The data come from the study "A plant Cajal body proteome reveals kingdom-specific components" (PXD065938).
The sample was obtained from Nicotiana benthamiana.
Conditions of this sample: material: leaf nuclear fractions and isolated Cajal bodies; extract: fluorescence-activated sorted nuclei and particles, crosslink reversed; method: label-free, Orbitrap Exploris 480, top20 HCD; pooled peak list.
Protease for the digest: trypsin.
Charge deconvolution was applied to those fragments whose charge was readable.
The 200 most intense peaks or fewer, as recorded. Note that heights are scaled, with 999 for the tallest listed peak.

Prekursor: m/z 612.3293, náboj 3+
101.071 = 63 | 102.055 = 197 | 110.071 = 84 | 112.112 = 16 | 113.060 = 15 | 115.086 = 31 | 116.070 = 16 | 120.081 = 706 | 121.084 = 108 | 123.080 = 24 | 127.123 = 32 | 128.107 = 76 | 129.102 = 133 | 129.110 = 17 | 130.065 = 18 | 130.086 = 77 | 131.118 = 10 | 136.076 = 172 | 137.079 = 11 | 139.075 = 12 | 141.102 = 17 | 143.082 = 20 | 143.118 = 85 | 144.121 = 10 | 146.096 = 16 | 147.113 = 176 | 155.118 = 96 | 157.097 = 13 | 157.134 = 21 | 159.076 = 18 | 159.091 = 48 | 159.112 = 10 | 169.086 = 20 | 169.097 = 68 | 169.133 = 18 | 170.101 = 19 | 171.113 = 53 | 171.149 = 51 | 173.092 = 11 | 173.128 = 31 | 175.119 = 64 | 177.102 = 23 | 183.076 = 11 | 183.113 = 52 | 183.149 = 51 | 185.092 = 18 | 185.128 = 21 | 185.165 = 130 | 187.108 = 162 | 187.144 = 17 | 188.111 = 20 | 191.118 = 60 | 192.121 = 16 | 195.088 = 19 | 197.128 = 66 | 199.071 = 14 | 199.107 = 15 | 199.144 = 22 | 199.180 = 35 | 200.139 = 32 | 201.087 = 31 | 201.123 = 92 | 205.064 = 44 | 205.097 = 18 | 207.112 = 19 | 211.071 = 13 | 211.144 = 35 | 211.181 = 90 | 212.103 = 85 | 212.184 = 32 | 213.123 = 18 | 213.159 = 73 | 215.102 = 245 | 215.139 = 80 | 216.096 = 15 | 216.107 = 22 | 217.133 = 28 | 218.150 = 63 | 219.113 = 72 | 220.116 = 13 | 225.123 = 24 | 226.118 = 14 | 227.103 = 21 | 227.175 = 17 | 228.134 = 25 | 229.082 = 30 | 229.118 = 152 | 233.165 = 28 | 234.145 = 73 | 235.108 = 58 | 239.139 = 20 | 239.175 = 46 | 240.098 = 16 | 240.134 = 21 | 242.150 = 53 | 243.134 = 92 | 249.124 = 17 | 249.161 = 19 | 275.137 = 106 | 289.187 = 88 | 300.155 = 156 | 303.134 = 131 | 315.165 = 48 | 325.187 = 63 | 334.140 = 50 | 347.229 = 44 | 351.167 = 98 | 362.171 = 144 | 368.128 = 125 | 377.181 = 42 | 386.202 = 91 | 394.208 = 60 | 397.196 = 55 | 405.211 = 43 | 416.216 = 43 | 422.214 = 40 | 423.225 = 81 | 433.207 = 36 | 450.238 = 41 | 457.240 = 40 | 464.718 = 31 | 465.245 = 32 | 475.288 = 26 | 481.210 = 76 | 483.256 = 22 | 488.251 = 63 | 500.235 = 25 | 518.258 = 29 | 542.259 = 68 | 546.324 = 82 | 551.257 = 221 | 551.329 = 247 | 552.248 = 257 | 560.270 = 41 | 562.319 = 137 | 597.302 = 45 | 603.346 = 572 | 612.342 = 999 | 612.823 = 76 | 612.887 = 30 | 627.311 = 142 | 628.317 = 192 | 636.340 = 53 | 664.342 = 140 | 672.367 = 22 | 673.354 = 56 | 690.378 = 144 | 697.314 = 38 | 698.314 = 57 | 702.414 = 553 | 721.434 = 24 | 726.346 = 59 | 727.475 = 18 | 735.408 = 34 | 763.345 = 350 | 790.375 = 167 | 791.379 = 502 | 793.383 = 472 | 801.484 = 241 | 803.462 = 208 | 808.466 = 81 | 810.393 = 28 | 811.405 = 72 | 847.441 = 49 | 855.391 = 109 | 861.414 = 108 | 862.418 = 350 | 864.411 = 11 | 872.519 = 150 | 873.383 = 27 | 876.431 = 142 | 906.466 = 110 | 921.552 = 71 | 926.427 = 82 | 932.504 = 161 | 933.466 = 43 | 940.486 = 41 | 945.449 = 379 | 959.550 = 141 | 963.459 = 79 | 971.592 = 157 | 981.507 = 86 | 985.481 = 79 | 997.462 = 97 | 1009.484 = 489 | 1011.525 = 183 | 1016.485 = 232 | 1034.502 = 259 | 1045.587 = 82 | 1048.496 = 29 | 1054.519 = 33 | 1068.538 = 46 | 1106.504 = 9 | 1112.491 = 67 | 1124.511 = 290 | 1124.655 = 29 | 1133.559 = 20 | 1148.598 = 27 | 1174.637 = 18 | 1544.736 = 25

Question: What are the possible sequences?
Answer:
1) M[+15.9949]GYIAPNLSAVVGSAVAAK - firm

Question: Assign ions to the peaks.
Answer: 147.113 y1, 218.150 y2, 289.187 y3, 546.324 y6, 603.346 y7, 702.414 y8, 801.484 y9, 872.519 y10, 959.550 y11, 205.064 b2, 368.128 b3, 481.210 b4, 552.248 b5, 763.345 b7, 876.431 b8, 963.459 b9, 1034.502 b10, 1133.559 b11, 129.102 y1-H2O, 130.086 y1-NH3, 200.139 y2-H2O, 201.123 y2-NH3, 488.251 b5-CH4SO, 945.449 b9-H2O, 1016.485 b10-H2O, 216.096 internal GSA, 242.150 internal AVA, 315.165 internal NLS, 325.187 internal PNL, 386.202 internal NLSA, 405.211 internal GYIA, 483.256 internal PNLSA, 136.076 imm. Y, 137.079 imm. Y iso1

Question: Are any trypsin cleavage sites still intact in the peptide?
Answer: No.

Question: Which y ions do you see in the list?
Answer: y1, y2, y3, y6, y7, y8, y9, y10 and y11.